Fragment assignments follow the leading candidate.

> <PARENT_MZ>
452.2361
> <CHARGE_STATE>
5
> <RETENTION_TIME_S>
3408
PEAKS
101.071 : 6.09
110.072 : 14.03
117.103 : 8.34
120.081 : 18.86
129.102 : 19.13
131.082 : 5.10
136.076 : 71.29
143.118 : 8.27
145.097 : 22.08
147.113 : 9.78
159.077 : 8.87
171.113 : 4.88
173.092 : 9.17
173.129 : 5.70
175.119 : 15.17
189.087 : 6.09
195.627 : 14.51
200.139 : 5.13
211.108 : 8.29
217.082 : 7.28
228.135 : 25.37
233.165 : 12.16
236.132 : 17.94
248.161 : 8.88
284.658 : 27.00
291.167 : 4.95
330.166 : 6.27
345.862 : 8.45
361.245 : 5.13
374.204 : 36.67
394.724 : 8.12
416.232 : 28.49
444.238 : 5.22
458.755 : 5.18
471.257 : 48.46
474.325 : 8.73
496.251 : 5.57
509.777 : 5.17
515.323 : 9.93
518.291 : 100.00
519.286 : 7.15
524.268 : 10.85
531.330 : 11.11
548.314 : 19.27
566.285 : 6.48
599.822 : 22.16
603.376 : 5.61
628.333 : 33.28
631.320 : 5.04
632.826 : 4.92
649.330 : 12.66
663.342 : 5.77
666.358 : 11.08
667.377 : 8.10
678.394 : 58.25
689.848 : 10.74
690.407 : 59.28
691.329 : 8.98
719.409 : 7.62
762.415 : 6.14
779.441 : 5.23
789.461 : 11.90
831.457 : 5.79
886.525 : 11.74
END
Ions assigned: 175.119: y1 +R, 195.627: y3^2 +SK, 519.286: y4 +E, 666.358: y5 +F, 779.441: y6 +L, 458.755: y7^2 +H, 632.826: y10^2 +AYN, 689.848: y11^2 +N, 173.092: b2 +TA, 649.330: y5-17, 762.415: y6-17, 524.268: b10-17^2, 145.097: a2, 110.072: immonium H, 120.081: immonium F, 136.076: immonium Y
Putative peptide: TANKDHLVNAYNHLFESKR
Conf.: 0.99
Molecular formula: C99H153N31O30
Monoisotopic mass: 2256.1400 Da
Explained intensity: 24%
Bond coverage: 9 of 18
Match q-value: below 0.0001
From protein: Peptidyl-prolyl cis-trans isomerase FKBP3 (Fkbp3, Q62446)
Protein positions: 53-71
Protein's organism: Mus musculus

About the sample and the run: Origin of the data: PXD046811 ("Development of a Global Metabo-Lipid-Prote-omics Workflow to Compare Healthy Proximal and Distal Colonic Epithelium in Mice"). Sample organism: Mus musculus. Recorded for this sample: genotype: wild type; health: healthy. Digestion of the proteins employed trypsin. Peptides were fragmented with HCD and the spectra were recorded on Q Exactive HF-X.